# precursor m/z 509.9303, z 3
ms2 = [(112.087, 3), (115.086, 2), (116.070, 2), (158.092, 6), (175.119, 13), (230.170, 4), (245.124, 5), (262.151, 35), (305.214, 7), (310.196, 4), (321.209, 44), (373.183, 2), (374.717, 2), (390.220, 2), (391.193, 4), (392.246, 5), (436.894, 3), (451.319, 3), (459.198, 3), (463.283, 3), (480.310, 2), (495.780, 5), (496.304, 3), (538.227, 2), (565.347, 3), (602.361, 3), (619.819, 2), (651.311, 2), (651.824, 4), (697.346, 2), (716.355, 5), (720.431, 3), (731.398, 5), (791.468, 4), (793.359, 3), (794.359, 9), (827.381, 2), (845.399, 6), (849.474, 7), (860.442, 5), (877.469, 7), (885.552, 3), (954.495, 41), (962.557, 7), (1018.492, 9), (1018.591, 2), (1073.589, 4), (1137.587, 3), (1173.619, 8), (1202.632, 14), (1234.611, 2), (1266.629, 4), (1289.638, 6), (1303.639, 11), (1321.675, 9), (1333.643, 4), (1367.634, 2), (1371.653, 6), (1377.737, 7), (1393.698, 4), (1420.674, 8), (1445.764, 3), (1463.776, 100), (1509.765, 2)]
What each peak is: {"175.12": "y1 +R", "262.15": "y2 +S", "391.19": "y3 +E", "538.23": "y4 +M[+15.9949]", "651.31": "y5 +L", "392.25": "b1 +[+304.2071]-S", "463.28": "b2 +A", "310.20": "b3++ +R", "374.72": "b4++ +E", "877.47": "b5 +E", "495.78": "b6++ +L", "1137.59": "b7 +M[+15.9949]", "1266.63": "b8 +E", "158.09": "y1-NH3", "245.12": "y2-NH3", "373.18": "y3-H2O", "716.36": "y6-CH4SO", "845.40": "y7-CH4SO", "602.36": "b3-NH3", "731.40": "b4-NH3", "860.44": "b5-NH3", "1073.59": "b7-CH4SO", "1202.63": "b8-CH4SO", "849.47": "a5", "112.09": "imm(R-NH3)", "305.21": "whole tag"}
Candidate peptides: {"[+304.2071]-SAREELM[+15.9949]ESR": "almost certain"}
Elemental formula: C55[13C]7H107N17[15N]2O23S; Theoretical neutral mass: 1526.7683 Da; Share of listed intensity explained: 32%; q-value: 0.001; Protein match: Lamin-B1 (Lmnb1, P14733); Position in protein: 289-298; Protein's organism: Mus musculus; Order not shown by the fragments: none

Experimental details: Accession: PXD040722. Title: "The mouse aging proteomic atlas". Species: Mus musculus. Recorded for this sample: strain: C57BL/6J; genotype: wild type; mixed in run: ages 6, 15, 24 and 30 months. Enzymatic digestion was performed using trypsin. Which instrument? Orbitrap Fusion Lumos.